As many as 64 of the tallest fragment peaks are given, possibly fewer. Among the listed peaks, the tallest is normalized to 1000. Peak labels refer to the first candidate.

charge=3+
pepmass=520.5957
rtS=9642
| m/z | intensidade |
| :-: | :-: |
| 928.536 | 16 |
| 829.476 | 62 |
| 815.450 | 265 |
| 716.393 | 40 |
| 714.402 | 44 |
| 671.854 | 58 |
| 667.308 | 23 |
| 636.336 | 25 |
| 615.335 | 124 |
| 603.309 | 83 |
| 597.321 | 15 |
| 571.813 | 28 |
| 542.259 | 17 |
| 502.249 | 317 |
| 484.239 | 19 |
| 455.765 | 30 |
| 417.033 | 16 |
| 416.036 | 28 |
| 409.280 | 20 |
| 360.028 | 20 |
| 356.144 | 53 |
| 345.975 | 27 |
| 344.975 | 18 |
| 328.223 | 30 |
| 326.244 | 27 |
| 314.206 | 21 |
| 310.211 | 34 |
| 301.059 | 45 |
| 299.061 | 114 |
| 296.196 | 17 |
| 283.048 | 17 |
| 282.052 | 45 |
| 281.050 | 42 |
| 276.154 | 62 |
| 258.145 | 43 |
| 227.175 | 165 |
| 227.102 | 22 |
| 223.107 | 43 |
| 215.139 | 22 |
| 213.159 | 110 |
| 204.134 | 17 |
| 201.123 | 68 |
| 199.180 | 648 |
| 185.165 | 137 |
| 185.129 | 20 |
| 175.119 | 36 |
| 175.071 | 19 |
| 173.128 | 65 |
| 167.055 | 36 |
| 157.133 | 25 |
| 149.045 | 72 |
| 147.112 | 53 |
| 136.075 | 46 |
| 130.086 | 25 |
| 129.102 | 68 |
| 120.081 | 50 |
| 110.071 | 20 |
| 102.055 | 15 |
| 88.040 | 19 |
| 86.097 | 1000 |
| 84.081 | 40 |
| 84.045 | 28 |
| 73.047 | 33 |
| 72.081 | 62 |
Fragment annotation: V immonium 72.081; E-H2O immonium 84.045; L/I immonium 86.097; D immonium 88.040; E immonium 102.055; H immonium 110.071; Y immonium 136.075; internal LS-CO 173.128; y1 175.119; a2 199.180; internal LS 201.123; b2 227.175; b3-H2O 296.196; b3 314.206; y9^2 542.259; y11^2 667.308
Likeliest peptide: ILSYDDVDHEVVR - 90%
Modifications: none
Precursor mass error: +1.6 ppm
Explained intensity: 47%
Bonds covered: 4 of 12
Source protein: ATP synthase subunit gamma (TRIADDRAFT_63188, B3RI33)
Measured neutral mass: 1558.765 Da
Order not fixed by the main ion series: D5-V12
Probable second peptide in the scan: LITVLPEEK, charge 2, m/z 521.31; its peaks: y1 147.112; y2 276.154; b3 328.223; y4 502.249; y5 615.335; y6 714.402; y7 815.450; y8 928.536

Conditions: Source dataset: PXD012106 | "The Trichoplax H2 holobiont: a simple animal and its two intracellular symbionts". The sample is from Trichoplax sp. H2. Sample details: material: whole animals. Cleaved with trypsin. Spectra were acquired by HCD fragmentation; the instrument was Q Exactive.